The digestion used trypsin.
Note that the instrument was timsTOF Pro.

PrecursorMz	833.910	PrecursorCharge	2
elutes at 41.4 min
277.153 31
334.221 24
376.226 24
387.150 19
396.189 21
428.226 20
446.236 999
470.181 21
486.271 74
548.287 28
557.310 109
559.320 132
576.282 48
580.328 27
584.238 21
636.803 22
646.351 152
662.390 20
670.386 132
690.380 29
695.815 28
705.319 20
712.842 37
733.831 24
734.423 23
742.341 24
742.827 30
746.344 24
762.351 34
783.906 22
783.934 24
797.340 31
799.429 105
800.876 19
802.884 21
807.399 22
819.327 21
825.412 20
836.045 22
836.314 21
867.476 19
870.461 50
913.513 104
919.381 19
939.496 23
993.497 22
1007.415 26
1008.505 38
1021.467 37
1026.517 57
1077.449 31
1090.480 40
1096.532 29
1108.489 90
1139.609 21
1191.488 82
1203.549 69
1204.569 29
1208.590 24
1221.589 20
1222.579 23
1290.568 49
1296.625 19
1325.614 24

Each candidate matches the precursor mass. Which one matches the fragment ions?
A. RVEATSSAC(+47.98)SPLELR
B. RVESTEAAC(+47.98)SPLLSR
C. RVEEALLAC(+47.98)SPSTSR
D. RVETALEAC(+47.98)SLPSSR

RVETALEAC(+47.98)SLPSSR, candidate D. How many b and y ions does each candidate match? 1 for A, 0 for B, 0 for C and 12 for D.

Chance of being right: 0.90
Assignments: y4-18 428.226; y4 446.236; b4 486.271; b5 557.310; y5 559.320; y6 646.351; b6 670.386; y7 797.340; b7 799.429; b8 870.461; b9 1021.467; b10-18 1090.480; b10 1108.489; b11-18 1203.549; b11-17 1204.569; b11 1221.589